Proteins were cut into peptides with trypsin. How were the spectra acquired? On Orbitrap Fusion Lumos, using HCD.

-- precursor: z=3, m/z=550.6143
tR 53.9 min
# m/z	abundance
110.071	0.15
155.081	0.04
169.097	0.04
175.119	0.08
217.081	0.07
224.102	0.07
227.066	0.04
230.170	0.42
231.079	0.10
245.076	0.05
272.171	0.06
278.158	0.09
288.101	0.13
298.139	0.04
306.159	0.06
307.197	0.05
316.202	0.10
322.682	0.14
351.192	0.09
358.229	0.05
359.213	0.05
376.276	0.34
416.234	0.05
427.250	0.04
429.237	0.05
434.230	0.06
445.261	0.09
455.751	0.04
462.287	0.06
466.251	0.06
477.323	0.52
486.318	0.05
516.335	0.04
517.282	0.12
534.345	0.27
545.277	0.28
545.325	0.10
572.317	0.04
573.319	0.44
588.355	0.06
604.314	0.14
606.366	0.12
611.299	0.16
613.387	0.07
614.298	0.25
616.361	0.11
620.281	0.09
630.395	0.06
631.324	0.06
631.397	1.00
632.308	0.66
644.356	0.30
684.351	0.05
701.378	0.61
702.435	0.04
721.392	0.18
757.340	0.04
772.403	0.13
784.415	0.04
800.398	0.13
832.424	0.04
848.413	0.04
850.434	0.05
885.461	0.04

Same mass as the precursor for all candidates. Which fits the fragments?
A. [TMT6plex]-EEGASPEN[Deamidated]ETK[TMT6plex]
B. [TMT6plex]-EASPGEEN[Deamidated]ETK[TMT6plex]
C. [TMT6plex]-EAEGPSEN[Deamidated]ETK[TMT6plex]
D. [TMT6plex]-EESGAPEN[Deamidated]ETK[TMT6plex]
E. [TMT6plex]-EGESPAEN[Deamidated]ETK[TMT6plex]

Choice E, [TMT6plex]-EGESPAEN[Deamidated]ETK[TMT6plex].

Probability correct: 99%
Assignments:
  230.170 intact tag
  298.139 int PAE
  359.213 b1
  376.276 y1
  416.234 b2
  477.323 y2
  517.282 a3
  545.277 b3
  588.355 y3-H2O
  604.314 a4
  606.366 y3
  614.298 b4-H2O
  632.308 b4
  721.392 y4
  772.403 a6
  800.398 b6
  832.424 y5-H2O
  850.434 y5